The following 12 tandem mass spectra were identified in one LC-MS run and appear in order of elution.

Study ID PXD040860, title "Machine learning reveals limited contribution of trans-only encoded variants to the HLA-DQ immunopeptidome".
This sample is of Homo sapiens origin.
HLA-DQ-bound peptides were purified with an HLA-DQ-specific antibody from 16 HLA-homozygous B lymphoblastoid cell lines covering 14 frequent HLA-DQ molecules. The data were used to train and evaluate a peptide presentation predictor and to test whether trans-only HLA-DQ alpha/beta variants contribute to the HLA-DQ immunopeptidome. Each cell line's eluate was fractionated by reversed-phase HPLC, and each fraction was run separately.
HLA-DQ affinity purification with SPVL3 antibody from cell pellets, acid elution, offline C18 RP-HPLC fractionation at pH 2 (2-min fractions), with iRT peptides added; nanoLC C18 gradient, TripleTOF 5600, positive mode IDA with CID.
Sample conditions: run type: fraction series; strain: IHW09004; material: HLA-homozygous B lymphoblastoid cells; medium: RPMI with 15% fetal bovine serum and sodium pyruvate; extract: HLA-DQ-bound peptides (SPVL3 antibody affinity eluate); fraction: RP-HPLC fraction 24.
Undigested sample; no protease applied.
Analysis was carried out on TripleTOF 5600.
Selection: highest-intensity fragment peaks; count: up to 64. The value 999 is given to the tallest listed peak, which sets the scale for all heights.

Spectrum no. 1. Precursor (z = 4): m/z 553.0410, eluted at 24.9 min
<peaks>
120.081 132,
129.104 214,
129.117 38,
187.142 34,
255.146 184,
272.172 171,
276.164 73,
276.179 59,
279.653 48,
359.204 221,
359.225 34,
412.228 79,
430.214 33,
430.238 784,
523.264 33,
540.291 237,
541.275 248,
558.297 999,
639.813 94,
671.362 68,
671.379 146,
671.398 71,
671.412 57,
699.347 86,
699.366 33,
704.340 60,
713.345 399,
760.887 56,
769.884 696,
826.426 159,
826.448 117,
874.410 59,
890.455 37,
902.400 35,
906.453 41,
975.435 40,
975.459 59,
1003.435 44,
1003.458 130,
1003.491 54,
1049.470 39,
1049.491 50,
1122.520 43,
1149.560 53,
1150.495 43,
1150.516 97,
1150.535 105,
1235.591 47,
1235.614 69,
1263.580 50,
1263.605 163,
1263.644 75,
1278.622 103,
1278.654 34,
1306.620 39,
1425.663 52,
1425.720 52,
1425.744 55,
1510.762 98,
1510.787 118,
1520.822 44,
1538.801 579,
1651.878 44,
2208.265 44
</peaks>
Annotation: 120.081 immonium F, 255.146 y2-17, 272.172 y2, 276.164 b2, 279.653 y5^2+, 359.204 y3, 412.228 y4-18, 430.214 int SWR, 430.238 y4, 540.291 y5-18, 541.275 y5-17, 558.297 y5, 639.813 b10^2+, 671.379 y6, 704.340 b11-18^2+, 713.345 b11^2+, 760.887 b12-18^2+, 769.884 b12^2+, 826.426 b13^2+, 890.455 b14^2+, 1149.560 b9, 1278.622 b10, 1425.663 b11, 1510.762 a12, 1538.801 b12, 1651.878 b13
Best hit: FKTLDSWRDEFLIQASPR, confident
Stretches of unproven order: F1-K2, T3-D9, P17-R18

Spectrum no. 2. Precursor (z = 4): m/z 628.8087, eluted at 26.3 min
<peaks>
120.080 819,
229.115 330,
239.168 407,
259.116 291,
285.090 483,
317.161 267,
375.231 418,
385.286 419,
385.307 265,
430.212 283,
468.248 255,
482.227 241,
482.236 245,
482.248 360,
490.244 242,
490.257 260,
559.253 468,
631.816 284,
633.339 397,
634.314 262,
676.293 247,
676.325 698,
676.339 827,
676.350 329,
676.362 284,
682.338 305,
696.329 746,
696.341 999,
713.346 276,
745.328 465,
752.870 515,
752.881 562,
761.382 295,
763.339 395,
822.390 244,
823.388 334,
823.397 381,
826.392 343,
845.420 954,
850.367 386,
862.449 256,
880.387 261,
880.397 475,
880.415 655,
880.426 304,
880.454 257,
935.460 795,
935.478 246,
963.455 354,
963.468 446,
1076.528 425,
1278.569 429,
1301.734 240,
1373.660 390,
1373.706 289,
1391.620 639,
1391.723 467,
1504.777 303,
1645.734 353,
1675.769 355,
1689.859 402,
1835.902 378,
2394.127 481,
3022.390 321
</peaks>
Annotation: 120.080 immonium F, 229.115 y2-18, 375.231 y3, 430.212 int WDK, 482.236 b8^2+, 490.257 y4, 559.253 int WDKE, 631.816 b11^2+, 676.325 y5, 696.329 b12^2+, 713.346 b18^3+, 752.870 b13^2+, 823.397 y6, 826.392 b7, 845.420 b15^2+, 880.415 y7, 935.478 a8, 963.468 b8, 1076.528 b9, 1373.660 b12-18, 1391.620 b12, 1504.777 b13, 1689.859 b15
Best hit: LPEDRSQHLGEELQGFWDKEV, confident
Stretches of unproven order: L1-Q7, G10-E11, K19-V21

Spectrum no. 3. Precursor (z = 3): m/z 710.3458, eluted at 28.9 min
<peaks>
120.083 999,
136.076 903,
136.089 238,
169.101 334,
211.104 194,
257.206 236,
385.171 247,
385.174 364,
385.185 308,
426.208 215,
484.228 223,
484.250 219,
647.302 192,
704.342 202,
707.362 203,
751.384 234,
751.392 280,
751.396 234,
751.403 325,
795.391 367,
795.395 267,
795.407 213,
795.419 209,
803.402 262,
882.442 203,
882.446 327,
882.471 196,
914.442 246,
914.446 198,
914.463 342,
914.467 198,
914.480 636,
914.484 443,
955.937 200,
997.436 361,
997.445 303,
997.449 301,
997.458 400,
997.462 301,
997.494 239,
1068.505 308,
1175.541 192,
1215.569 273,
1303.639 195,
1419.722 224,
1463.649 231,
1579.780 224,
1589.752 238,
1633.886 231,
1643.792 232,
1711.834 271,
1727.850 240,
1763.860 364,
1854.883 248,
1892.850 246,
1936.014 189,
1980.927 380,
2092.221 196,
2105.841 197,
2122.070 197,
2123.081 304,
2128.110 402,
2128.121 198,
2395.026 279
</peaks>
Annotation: 120.083 immonium F, 136.076 immonium Y, 169.101 b2, 385.171 int PTGE, 647.302 int PTGEVY, 704.342 parent-18^3+, 751.396 b8, 795.391 y14-17^2+, 795.395 y7, 882.442 y8, 914.463 b9, 955.937 b18^2+, 997.458 y9, 1068.505 y10, 1215.569 y11, 1463.649 b14-18, 1589.752 y14-17, 1892.850 b18-18
Best hit: APVPTGEVYFADSFDRGTLS, fairly confident
Stretches of unproven order: A1-P2, V3-V8, F14-T18, L19-S20

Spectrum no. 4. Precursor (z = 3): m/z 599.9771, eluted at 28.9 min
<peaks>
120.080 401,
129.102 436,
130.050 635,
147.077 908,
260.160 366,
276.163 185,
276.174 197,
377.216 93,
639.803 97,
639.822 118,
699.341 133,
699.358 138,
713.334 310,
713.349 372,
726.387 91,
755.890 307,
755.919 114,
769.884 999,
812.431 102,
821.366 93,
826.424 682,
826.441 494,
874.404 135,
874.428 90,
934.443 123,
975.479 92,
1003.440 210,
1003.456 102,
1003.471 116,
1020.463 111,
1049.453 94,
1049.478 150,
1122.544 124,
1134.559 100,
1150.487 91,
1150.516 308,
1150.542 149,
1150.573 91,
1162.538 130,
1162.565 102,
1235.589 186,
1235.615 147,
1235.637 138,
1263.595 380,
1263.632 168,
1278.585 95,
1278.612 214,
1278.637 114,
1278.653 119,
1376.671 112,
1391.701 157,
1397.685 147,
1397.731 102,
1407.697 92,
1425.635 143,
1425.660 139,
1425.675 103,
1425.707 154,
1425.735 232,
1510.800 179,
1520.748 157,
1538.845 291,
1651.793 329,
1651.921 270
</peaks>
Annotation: 120.080 immonium F, 130.050 y1-17, 147.077 y1, 260.160 y2, 276.174 b2, 377.216 b3, 639.803 b10^2+, 713.349 b11^2+, 769.884 b12^2+, 826.424 b13^2+, 1278.612 b10, 1397.685 a11, 1407.697 b11-18, 1425.675 b11, 1520.748 b12-18
Best hit: FKTLDSWRDEFLIQ, fairly confident
Stretches of unproven order: F1-K2, L4-E10

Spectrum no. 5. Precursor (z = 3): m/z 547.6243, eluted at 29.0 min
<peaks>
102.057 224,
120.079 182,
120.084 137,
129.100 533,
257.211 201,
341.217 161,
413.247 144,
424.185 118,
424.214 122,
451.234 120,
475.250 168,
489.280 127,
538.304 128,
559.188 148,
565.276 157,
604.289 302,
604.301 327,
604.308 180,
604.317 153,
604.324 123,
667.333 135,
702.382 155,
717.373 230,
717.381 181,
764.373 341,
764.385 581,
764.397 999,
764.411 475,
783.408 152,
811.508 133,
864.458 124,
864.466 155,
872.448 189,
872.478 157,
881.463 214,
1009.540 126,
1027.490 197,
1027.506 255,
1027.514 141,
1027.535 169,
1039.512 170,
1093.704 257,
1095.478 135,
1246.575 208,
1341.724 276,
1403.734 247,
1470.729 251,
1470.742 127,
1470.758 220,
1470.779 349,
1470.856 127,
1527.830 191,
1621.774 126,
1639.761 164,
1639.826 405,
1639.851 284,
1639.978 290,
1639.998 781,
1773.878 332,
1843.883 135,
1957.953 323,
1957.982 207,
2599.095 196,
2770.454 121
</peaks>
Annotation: 102.057 immonium E, 120.079 immonium F, 129.100 y1-18, 424.214 y7-17^2+, 489.280 y4, 604.289 y5, 717.381 y6, 764.385 y13^2+, 864.458 y7, 1027.506 y8, 1341.724 y11, 1470.742 y12, 1527.830 y13
Best hit: LGESVKYFLDNLDK, confident
Stretches of unproven order: S4-K6, N11-K14

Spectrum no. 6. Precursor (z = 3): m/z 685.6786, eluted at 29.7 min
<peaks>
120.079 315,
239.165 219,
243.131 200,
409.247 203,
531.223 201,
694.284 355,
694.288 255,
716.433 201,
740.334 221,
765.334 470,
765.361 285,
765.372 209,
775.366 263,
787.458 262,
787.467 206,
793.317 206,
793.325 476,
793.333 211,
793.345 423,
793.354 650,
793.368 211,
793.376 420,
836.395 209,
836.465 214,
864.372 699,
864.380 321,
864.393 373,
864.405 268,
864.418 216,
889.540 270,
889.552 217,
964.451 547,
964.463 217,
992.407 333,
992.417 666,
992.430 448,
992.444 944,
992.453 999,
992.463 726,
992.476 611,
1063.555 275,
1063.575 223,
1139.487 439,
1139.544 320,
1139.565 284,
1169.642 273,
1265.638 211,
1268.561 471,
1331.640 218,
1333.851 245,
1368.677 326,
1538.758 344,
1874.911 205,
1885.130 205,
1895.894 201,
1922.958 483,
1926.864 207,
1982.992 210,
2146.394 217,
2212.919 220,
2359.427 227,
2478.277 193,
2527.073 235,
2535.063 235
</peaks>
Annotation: 120.079 immonium F, 243.131 y2-17, 531.223 b5, 694.284 b6, 716.433 y7, 740.334 b14-18^2+, 765.361 a7, 787.467 y8, 793.345 b7, 836.395 a8, 864.380 b8, 964.451 a9, 992.444 b9, 1063.575 y10, 1139.487 b10, 1268.561 b11, 1922.958 y18-17
Best hit: DSGRDYVAQFEASALGKQL, fairly confident
Stretches of unproven order: D1-D5, S13-L19

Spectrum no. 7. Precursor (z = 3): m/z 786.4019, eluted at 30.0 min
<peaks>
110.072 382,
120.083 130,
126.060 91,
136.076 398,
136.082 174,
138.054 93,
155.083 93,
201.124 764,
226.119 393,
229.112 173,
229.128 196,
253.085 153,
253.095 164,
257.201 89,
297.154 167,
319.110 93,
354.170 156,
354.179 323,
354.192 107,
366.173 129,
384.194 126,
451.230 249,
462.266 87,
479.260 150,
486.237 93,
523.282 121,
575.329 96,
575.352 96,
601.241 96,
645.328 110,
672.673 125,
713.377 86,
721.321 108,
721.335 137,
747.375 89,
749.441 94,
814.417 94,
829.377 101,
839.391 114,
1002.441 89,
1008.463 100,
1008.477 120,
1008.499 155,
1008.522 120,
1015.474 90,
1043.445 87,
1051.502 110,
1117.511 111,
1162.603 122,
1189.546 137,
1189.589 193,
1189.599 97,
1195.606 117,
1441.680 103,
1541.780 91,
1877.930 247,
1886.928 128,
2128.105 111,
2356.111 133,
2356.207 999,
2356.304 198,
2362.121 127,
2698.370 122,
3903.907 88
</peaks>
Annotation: 110.072 immonium H, 120.083 immonium F, 136.076 immonium Y, 201.124 a2, 229.112 b2, 366.173 int IHD, 462.266 y4, 479.260 b4, 575.329 y5, 672.673 y17^3+, 1008.499 y17^2+, 1162.603 y10, 1195.606 b10, 1877.930 b16-18
Best hit: DIIHDFQRGLTAYHDISLDK, fairly confident
Stretches of unproven order: D1-I2, D5-L10, T11-D15, S17-K20

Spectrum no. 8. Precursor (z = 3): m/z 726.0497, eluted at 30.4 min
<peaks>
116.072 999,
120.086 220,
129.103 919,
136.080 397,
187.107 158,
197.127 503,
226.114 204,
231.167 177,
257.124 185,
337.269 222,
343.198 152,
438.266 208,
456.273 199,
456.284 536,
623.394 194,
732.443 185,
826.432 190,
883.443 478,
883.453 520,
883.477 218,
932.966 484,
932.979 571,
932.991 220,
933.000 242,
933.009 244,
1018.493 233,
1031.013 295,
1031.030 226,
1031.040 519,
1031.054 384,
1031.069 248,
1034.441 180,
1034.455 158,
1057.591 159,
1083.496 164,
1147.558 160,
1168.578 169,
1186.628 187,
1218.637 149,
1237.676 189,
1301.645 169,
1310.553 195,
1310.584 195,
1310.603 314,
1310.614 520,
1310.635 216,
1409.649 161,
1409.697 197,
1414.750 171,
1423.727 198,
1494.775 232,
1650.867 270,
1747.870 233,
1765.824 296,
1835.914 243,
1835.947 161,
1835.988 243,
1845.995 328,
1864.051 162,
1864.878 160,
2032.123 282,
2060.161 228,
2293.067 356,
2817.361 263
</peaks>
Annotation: 116.072 y1, 187.107 a2, 197.127 y2-18, 343.198 b3, 438.266 b4-18, 456.284 b4, 732.443 b6, 826.432 b13^2+, 883.443 b14^2+, 932.979 b15^2+, 1031.040 b17^2+, 1031.054 y17^2+, 1747.870 b14-18
Best hit: DVKIYLDENYERINVPVP, fairly confident
Stretches of unproven order: V2-K3, Y5-L6, D7-I13, P16-V17

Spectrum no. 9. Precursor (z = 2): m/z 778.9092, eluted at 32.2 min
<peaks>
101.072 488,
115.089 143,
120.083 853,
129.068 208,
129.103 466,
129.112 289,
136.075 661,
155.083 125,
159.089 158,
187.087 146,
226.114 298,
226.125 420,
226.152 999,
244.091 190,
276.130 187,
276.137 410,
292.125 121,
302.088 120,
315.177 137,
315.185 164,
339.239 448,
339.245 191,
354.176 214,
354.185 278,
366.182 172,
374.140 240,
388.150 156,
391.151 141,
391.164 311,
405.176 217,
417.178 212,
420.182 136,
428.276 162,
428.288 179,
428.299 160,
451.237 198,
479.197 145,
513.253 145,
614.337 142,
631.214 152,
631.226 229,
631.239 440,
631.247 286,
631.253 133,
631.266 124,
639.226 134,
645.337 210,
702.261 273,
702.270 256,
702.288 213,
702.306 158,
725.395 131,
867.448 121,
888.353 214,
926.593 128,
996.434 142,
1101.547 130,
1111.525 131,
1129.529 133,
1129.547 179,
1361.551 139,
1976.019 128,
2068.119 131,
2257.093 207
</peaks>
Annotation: 101.072 immonium Q, 120.083 immonium F, 159.089 immonium W, 388.150 b3, 428.276 y7^2+, 428.288 y4, 631.239 b5, 702.270 b6, 888.353 b7, 926.593 y8, 1101.547 a9, 1111.525 b9-18, 1129.529 b9
Best hit: (-17.03)-QEFQDAWKLPKIA, fairly confident
Stretches of unproven order: Q1-F3, Q4-D5, K8-L9, P10-A13

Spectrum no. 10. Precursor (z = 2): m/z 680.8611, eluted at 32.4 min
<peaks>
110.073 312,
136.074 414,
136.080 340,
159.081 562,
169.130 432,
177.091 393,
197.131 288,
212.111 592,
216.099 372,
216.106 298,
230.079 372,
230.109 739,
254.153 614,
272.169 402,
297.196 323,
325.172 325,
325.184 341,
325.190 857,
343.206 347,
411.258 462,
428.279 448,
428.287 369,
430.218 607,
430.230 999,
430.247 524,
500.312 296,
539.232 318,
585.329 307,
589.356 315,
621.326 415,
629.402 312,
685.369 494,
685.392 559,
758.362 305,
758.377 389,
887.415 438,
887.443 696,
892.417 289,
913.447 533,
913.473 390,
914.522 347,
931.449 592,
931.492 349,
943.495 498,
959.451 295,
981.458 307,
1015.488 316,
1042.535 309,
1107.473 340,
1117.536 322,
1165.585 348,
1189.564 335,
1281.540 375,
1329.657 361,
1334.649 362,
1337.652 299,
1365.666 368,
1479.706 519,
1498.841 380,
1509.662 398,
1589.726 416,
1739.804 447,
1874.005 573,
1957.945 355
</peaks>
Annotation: 159.081 y2-18, 177.091 y2, 212.111 b3-18, 216.099 y3-18, 230.109 b3, 254.153 int PVG, 325.190 b4-18, 343.206 b4, 430.230 y5, 585.329 b6-18, 758.362 y8, 887.415 y9-18, 913.473 b9-18, 931.492 b9
Best hit: AASLLFVDNPVGTG, fairly confident
Stretches of unproven order: A1-S3, L5-F6, V7-N9, P10-G12, T13-G14

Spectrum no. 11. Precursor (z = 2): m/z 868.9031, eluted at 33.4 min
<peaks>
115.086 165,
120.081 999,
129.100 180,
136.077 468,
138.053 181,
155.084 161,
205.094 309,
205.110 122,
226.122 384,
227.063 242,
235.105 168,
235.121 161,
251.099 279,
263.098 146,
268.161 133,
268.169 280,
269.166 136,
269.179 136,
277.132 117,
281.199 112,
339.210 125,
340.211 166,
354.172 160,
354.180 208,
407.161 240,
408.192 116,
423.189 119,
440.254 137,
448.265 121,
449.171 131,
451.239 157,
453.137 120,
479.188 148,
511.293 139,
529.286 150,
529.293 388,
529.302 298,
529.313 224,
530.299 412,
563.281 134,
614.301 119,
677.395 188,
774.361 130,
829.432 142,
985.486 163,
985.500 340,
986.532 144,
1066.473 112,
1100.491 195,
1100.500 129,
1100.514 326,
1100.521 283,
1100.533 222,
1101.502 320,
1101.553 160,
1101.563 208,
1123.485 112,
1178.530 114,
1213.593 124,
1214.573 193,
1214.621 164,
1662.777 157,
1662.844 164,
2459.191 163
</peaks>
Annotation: 120.081 immonium F, 136.077 immonium Y, 251.099 a2, 448.265 int YRK, 449.171 y4-18, 563.281 b4, 985.486 b7, 1100.514 b8, 1101.502 b8 isotope, 1213.593 b9
Best hit: DYRKFFQDIGFEDG, fairly confident
Stretches of unproven order: D1-K4, F5-Q7, G10-G14

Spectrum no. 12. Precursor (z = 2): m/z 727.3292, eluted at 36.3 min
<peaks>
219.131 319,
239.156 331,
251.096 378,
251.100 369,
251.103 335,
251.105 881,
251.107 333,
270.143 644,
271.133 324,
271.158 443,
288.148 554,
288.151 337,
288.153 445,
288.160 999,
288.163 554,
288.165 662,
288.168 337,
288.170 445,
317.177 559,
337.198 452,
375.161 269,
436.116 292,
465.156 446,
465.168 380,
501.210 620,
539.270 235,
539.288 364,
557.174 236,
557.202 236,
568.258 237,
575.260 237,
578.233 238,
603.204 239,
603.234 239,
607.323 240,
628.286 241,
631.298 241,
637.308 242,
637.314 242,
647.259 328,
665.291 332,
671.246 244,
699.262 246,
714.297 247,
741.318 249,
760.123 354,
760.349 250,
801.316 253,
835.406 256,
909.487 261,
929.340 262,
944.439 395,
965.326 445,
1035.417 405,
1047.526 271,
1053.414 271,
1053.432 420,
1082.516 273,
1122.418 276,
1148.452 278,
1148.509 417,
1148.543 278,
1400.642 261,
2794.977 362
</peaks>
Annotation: 251.103 a2, 270.143 y3-18, 288.153 y3, 465.156 b4, 578.233 b5, 647.259 b6-18, 665.291 b6, 1035.417 b9-18, 1053.414 b9, 1148.509 b10-18
Best hit: DYGELSDWSLPAT, fairly confident
Stretches of unproven order: D1-E4, D7-S9, P11-T13